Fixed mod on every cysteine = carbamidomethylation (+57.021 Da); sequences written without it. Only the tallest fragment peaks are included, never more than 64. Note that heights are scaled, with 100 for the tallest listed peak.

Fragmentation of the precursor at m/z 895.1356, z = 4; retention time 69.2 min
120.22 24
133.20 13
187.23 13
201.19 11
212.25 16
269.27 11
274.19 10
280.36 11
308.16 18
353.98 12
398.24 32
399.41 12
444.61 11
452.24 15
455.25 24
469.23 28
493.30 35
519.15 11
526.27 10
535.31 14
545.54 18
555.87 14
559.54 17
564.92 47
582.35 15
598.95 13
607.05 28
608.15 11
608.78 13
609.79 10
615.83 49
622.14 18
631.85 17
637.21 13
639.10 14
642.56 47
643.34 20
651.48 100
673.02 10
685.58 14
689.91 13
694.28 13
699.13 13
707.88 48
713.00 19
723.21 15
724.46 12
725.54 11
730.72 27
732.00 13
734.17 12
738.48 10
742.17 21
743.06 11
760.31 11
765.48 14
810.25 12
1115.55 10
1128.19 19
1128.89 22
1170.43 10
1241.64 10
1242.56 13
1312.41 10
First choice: QTFTGHESDINAICFFPNGEAICTGSDDASCR
ID confidence: 90%
Elemental formula: C148H221N43O55S3
Theoretical neutral mass: 3576.4980 Da
Mass error: +4.3 ppm
Intensity explained: 32%
Protein match: Guanine nucleotide-binding protein G(I)/G(S)/G(T) subunit beta-3 (Gnb3, Q61011)
Species: Mus musculus
Neutral mass: 3576.513 Da
Peak annotations:
| m/z | ion |
|---|---|
| 493.30 | y4 |
| 723.21 | y6 |
| 810.25 | y7 |
| 564.92 | y10++ |
| 1241.64 | y11 |
| 1312.41 | y12 |
| 535.31 | b5 |
| 444.61 | b8++ |
| 615.83 | b11++ |
| 651.48 | b12++ |
| 707.88 | b13++ |
| 120.22 | imm. F |

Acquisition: Sample source (organism): Mus musculus. Sample conditions: material: retina; genotype: RhoP23H/WT heterozygous; health: retinitis pigmentosa model (autosomal dominant). Protease: trypsin. Instrument: Orbitrap Fusion Lumos; fragmentation: HCD. Fragment tolerance: 0.5 m/z.